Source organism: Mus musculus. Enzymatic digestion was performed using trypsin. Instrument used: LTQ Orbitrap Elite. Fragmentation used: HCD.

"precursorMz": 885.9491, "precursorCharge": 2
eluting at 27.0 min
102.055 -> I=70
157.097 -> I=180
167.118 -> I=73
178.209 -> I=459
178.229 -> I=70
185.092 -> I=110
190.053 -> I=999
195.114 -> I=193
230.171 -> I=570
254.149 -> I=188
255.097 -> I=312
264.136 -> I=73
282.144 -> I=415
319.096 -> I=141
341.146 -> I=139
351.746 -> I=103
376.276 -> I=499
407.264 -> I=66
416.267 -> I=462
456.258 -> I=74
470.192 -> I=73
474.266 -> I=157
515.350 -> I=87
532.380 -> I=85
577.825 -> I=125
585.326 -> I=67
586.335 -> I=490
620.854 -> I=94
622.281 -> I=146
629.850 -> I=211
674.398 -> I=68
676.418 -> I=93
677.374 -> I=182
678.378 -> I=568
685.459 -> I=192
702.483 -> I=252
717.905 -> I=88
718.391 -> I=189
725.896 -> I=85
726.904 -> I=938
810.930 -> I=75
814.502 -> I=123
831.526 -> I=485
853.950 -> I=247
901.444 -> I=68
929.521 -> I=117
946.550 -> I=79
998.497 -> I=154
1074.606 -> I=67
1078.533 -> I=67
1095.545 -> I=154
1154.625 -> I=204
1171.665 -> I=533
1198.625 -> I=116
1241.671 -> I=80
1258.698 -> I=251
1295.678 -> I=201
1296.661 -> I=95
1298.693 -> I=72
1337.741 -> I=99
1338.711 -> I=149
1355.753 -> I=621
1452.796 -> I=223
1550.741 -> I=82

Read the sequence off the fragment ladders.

A neutral mass of 1769.884 Da follows from the precursor at m/z 885.9491 with charge 2+.

y ions: C-terminus first, starting mass water plus a proton (19.018):
y1 376.276: +357.258 = K(+229.16)
y2 532.380: +156.104 = R
y4 702.483: +170.103 = perhaps A + V, or G + L/I (order unknown)
y5 831.526: +129.043 = E
y6 946.550: +115.024 = D
y7 1074.606: +128.056 = Q
y8 1171.665: +97.059 = P
y9 1258.698: +87.033 = S
y10 1355.753: +97.055 = P
y11 1452.796: +97.043 = P
Last y ion to MH+: 318.09 = a gap of unknown composition

b ladder from the N-terminus, baseline proton = 1.007:
b1 190.053: +189.046 = M(+15.99) with the terminal +42.01
b2 319.096: +129.043 = E

Partial sequence: [Acetyl]-M[Oxidation]EPPSPQDE<170.103>RK[TMT6plex].

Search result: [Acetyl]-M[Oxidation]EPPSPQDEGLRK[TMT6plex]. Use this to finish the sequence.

170.103 = GL (calculated 170.106)
The whole peptide comes to 1769.882 Da, against 1769.884 measured.

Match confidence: confident
Identified fragments: b(1) (190.053), y(11)++ (726.904), y(10) (1355.753), tag ion (230.171), y(10)++ (678.378), y(8) (1171.665), y(1) (376.276), y(8)++ (586.335), y(5) (831.526), int. PPS (282.144), b(2)-CH4SO (255.097), y(4) (702.483), y(9) (1258.698), precursor-CH4SO++ (853.950), y(11) (1452.796), y(9)++ (629.850), int. PP (195.114), y(4)-NH3 (685.459), y(11)-NH3++ (718.391), int. PS-CO (157.097), y(10)-NH3 (1338.711), int. PPSPQD (622.281), b(2) (319.096), int. PQD (341.146), y(8)-NH3++ (577.825), y(5)-NH3 (814.502), y(6)-NH3 (929.521), int. PS (185.092), y(10)-H2O (1337.741), y(11)-H2O++ (717.905), y(2)-NH3 (515.350), y(2) (532.380), y(9)-NH3 (1241.671), y(6) (946.550), int. EGLR (456.258), int. PP-CO (167.118), int. PQDE (470.192), int. PPS-H2O (264.136), imm E (102.055), y(7) (1074.606)